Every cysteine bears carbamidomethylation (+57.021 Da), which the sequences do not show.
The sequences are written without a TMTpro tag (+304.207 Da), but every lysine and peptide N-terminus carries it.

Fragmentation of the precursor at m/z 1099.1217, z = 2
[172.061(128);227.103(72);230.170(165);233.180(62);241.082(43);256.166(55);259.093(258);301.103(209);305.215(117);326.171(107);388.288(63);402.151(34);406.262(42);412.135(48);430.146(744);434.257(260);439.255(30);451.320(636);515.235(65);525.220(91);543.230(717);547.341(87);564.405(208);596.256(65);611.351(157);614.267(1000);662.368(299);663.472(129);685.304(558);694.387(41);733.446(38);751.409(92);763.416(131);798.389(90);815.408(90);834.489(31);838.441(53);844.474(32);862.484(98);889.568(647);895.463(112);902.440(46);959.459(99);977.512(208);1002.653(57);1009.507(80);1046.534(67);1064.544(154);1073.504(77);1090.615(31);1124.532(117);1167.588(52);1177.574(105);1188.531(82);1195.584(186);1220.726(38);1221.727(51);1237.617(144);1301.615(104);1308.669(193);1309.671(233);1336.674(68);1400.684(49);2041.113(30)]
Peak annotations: 889.57 -> y5+; 451.32 -> y1+; 662.37 -> b3+; 434.26 -> b1+; 1309.67 -> b9+ M+1; 564.41 -> y2+; 977.51 -> b6+; 1308.67 -> b9+; 1195.58 -> b8+; 1064.54 -> b7+; 763.42 -> b4+; 663.47 -> y3+; 305.22 -> whole tag; 326.17 -> int(PEV); 1177.57 -> b8-H2O+; 862.48 -> b5+; 547.34 -> b2+; 1046.53 -> b7-H2O+; 1002.65 -> y6+; 1167.59 -> a8+; 1221.73 -> y8+ M+1; 406.26 -> a1+; 1220.73 -> y8+; 844.47 -> b5-H2O+; 1090.62 -> p-NH3++; 834.49 -> a5+; 439.26 -> int(IPEV)
Best match: ELDTVDSMIPEVIK
Conf.: 0.99
Next best: -
Modifications: only the fixed ones
Formula: C85[13C]14H167N17[15N]4O31S
Theoretical neutral mass: 2196.2209 Da
Precursor mass error: +3.6 ppm
Share of listed intensity explained: 42%
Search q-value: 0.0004
Source protein: Multidrug resistance-associated protein 1 (ABCC1, P33527)
Position in protein: 1079-1092
Species: Homo sapiens
Observed mass: 2196.229 Da

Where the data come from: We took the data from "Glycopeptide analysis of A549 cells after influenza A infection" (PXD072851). Experimental condition: organism: Homo sapiens; influenza A virus; strain: A549; material: cells; fraction: F13. Digestion protease: trypsin. Fragmentation was done with HCD.